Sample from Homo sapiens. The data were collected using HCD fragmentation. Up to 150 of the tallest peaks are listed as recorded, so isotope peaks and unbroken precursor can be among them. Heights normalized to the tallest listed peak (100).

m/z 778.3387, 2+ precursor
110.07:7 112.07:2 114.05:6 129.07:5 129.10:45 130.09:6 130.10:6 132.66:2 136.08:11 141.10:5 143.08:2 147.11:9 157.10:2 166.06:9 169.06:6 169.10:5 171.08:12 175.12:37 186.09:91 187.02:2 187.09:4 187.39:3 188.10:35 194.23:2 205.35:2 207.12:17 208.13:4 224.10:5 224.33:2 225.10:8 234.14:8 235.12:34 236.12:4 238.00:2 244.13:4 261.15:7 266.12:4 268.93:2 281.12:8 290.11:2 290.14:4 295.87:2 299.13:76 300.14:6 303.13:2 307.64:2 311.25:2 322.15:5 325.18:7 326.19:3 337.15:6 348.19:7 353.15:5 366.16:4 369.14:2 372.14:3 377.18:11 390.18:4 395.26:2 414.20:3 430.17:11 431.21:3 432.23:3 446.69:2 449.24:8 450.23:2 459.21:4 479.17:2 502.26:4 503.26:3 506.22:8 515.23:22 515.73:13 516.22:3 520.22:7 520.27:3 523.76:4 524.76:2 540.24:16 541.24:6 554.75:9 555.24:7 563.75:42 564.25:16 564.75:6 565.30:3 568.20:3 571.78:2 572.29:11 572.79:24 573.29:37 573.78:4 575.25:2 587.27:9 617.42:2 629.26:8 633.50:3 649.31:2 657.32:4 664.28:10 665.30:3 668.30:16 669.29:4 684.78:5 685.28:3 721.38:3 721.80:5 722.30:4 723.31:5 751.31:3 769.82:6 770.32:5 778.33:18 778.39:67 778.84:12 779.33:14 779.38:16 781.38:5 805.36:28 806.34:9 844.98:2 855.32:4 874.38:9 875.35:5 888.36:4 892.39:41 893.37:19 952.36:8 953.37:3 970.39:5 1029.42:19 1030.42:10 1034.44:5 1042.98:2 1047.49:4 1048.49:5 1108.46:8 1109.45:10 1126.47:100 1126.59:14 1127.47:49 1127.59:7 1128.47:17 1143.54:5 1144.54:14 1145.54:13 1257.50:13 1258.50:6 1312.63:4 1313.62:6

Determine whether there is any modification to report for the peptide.
Yes. To be listed: acetylation on the N-terminus.

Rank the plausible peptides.
  (+42.01)-AGQMPHSHQYSDR - secure, 99%

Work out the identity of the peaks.
imm. H	110.07
b1	114.05
imm. Y	136.08
a2	143.08
b2	171.08
y1	175.12
b3-H2O	281.12
y2	290.14
b3	299.13
b3 isotope	300.14
int. PHS	322.15
int. SHQ	353.15
int. MPH	366.16
y3	377.18
b4	430.17
y7 2+	446.69
int. PHSH	459.21
y8-H2O 2+	506.22
y8 2+	515.23
y8 2+ isotope	515.73
int. SHQY	516.22
y4	540.24
y4 isotope	541.24
y9-H2O 2+	554.75
y9-H2O 2+ isotope	555.24
y9 2+	563.75
y9 2+ isotope	564.25
y9 2+ 2nd isotope	564.75
int. PHSHQ	587.27
b6	664.28
y5	668.30
y11-NH3 2+	684.78
b7	751.31
precursor-NH3 2+	769.82
precursor-NH3 2+ isotope	770.32
y6	805.36
y7-H2O	874.38
y7-NH3	875.35
y7	892.39

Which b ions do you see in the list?
b1, b2, b3, b4, b6 and b7.

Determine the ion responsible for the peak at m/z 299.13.
That's b3 at m/z 299.13, in other words the first 3 residues (AGQ), charge 1+.

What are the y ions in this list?
y1, y2, y3, y4, y5, y6, y7, y8 and y9.